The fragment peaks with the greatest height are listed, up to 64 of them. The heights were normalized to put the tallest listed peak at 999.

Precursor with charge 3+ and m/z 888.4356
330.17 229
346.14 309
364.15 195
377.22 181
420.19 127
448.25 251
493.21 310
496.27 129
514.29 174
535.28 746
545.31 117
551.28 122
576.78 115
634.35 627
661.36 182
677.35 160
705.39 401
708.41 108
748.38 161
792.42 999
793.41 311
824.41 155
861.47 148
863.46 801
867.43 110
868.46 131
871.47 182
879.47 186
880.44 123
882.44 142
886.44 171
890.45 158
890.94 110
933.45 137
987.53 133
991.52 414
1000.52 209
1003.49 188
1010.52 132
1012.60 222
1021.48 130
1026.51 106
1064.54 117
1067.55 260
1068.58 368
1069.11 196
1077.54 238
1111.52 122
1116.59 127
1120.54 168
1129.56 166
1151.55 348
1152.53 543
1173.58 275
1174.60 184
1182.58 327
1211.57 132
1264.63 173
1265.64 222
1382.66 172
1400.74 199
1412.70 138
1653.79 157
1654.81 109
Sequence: LSELAFYGLDASDVDGFASAVSATTR
Certainty: 0.99
Could also be: nothing close
Calculated monoisotopic mass: 2662.2762 Da; Error: +3.3 ppm; Bond coverage: 15 of 25; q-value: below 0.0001; Source protein: Peptidase, M16 (Pitrilysin) family (MXAN_0792, Q1DE68); Residues: 407-432; Organism: Myxococcus xanthus; Measured neutral mass: 2662.285 Da; Order not shown by the fragments: L1-E3, L4-A5, G8-D13, T24-R26
Fragment annotation: {"y3": 377.22, "y4": 448.25, "y5": 535.28, "y6": 634.35, "y7": 705.39, "y8": 792.42, "y9": 863.46, "y10": 1010.52, "y11": 1067.55, "y12": 1182.58, "b3": 330.17, "b5": 514.29, "b6": 661.36, "b7": 824.41, "b13": 1382.66, "b16": 1653.79, "y13-NH3": 1264.63, "b5-H2O": 496.27, "p-H2O^3": 882.44, "y13-NH3 M+1": 1265.64}

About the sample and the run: The sample was sourced from Myxococcus xanthus DK 1622. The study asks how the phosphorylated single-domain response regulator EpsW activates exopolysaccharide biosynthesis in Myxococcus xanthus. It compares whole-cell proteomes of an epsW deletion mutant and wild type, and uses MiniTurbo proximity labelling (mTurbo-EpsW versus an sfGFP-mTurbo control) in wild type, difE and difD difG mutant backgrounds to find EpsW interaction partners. Sample details: strain: DK1622 background; material: cells. The digest was prepared with trypsin. The instrument in this experiment was Orbitrap Exploris 480; ions were fragmented by HCD.